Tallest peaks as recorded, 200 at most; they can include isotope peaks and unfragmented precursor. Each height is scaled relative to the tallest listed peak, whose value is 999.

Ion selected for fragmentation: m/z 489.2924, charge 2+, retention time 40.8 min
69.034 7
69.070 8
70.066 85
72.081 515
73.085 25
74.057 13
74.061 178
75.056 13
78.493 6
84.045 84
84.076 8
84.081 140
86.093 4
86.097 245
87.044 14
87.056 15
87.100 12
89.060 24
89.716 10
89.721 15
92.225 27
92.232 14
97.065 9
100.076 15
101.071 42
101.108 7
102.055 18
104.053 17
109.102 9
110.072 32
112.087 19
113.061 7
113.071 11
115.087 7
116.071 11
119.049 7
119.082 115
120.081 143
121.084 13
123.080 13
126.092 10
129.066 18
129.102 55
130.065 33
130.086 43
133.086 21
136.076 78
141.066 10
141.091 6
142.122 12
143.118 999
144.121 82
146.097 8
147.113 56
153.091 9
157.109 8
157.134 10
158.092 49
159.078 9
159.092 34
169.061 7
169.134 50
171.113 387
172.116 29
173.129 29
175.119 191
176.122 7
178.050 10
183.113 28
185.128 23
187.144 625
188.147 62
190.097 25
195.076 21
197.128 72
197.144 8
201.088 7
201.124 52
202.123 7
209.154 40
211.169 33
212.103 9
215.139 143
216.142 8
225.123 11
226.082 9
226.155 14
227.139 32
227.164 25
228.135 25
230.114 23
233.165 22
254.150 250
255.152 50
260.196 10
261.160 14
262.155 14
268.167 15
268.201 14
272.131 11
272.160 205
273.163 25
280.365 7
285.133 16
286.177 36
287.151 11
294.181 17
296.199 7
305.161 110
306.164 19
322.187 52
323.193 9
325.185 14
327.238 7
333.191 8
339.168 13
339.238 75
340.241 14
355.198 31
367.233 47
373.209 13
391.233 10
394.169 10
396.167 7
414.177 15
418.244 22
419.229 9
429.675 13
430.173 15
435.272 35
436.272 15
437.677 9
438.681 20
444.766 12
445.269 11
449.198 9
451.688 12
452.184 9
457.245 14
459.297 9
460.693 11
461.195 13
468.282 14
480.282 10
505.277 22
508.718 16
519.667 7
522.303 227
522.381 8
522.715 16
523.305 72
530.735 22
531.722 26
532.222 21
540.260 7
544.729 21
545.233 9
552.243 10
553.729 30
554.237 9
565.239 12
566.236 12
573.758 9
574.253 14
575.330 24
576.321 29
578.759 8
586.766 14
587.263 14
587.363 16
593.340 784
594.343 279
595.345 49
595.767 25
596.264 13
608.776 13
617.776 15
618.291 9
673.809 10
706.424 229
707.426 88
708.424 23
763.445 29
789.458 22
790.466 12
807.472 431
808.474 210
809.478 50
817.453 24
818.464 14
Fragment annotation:
175.119: y1
322.187: y2
435.272: y3
522.303: y4
593.340: y5
706.424: y6
807.472: y7
171.113: b2
272.160: b3
157.109: y1-H2O
158.092: y1-NH3
305.161: y2-NH3
418.244: y3-NH3
505.277: y4-NH3
575.330: y5-H2O
789.458: y7-H2O
444.766: y8-H2O++
254.150: b3-H2O
367.233: b4-H2O
143.118: a2
480.282: precursor-H2O++
157.134: internal-IA-CO
173.129: internal-VT-CO
183.113: internal-VT-H2O
185.128: internal-IA
187.144: internal-TI-CO
197.128: internal-TI-H2O
201.124: internal-VT
215.139: internal-TI
233.165: internal-LF-CO
261.160: internal-LF
268.167: internal-TIA-H2O
286.177: internal-TIA
373.209: internal-TIAS
419.229: internal-ASLF
72.081: imm V
74.061: imm T
86.097: imm L/I
112.087: imm R-NH3
120.081: imm F
73.085: imm V 13C
87.100: imm L/I 13C
121.084: imm F 13C
144.121: a2 13C
172.116: b2 13C
176.122: y1 13C
188.147: internal-TI-CO 13C
216.142: internal-TI 13C
255.152: b3-H2O 13C
273.163: b3 13C
306.164: y2-NH3 13C
323.193: y2 13C
436.272: y3 13C
445.269: y8-H2O++ 13C
523.305: y4 13C
594.343: y5 13C
595.345: y5 13C2
707.426: y6 13C
708.424: y6 13C2
790.466: y7-H2O 13C
808.474: y7 13C
809.478: y7 13C2
Best candidate: AVTIASLFR [0.99]
PTMs: none; Chemical formula: C45H76N12O12; Mass error: -0.3 ppm; Explained intensity: 75%; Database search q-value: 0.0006; Protein: Larval serum protein 2 (Lsp2, Q24388); Residues: 143-151; Organism: Drosophila melanogaster; Stretches of unproven order: A1-V2

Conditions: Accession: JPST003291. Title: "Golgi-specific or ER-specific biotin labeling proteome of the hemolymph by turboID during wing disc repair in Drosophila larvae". The material is from Drosophila melanogaster. The protease used was trypsin. Recorded with HCD fragmentation (instrument: Q Exactive).